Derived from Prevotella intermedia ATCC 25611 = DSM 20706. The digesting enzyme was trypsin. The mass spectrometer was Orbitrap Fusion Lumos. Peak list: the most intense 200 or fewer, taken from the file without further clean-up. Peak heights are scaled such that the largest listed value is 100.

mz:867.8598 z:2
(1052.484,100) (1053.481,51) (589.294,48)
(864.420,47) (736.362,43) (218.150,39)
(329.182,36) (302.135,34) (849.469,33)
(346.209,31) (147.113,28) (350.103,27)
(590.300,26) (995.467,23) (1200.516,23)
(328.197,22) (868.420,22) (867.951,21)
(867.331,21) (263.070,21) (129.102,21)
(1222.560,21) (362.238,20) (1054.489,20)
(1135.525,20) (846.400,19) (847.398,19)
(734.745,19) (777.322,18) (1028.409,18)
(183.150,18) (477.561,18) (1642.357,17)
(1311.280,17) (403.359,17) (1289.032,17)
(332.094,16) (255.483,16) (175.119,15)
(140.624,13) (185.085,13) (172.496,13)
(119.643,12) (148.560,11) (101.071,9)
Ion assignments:
ion	m/z
y1 +K	147.113
y2 +A	218.150
y3 +Q	346.209
y5 +NE	589.294
y6 +F	736.362
y7 +Q	864.420
y8 +M	995.467
y9 +G	1052.484
b3 +VSD	302.135
y1-H2O	129.102
y3-H2O	328.197
y3-NH3	329.182
y10-CH4SO	1135.525
y11-CH4SO	1222.560
int. DM(ox)	263.070
int. SDM(ox)-H2O	332.094
int. SDM(ox)	350.103
immonium Q	101.071
y5 isotope	590.300
y9 isotope	1053.481
y9 2nd isotope	1054.489
Best candidate: VSDM(ox)SM(ox)GMQFNEQAK
Conf.: firm, 99%
Other candidates: nothing close
Modified residues: oxidation on M4 and oxidation on M6
Formula: C69H111N19O27S3
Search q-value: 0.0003
Measured neutral mass: 1733.705 Da
Order not shown by the fragments: V1-D3, M4-M6, N11-E12